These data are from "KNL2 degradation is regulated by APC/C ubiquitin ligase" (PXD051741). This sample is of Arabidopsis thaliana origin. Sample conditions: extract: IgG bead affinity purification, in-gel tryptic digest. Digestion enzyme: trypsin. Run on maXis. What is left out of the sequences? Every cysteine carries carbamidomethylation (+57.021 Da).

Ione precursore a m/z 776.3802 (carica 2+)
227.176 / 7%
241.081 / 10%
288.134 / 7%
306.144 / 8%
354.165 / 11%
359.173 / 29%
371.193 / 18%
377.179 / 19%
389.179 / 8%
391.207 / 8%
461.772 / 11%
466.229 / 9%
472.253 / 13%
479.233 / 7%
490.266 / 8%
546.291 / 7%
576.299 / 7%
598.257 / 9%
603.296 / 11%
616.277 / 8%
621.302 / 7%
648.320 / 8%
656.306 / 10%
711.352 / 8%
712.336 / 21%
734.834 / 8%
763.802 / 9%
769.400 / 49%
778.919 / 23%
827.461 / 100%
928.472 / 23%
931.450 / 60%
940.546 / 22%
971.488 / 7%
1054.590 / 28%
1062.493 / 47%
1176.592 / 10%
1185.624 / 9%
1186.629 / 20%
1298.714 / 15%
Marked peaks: 288.134 = b3-H2O; 306.144 = b3; 359.173 = b4-H2O; 377.179 = b4; 466.229 = y8 2+; 472.253 = b5-H2O; 490.266 = b5; 603.296 = b6-H2O; 621.302 = b6; 648.320 = y6; 656.306 = PWSAVD internal; 931.450 = y8; 1062.493 = b10
Sequences that fit: {"GFTAIMPWSAVDEK": "highly likely, 90%"}
Modified residues: none
Elemental formula: C71H106N16O21S
Mass error: +1.2 ppm
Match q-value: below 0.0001
Measured neutral mass: 1550.746 Da
Order not shown by the fragments: G1-T3, P7-W8, S9-A10, V11-K14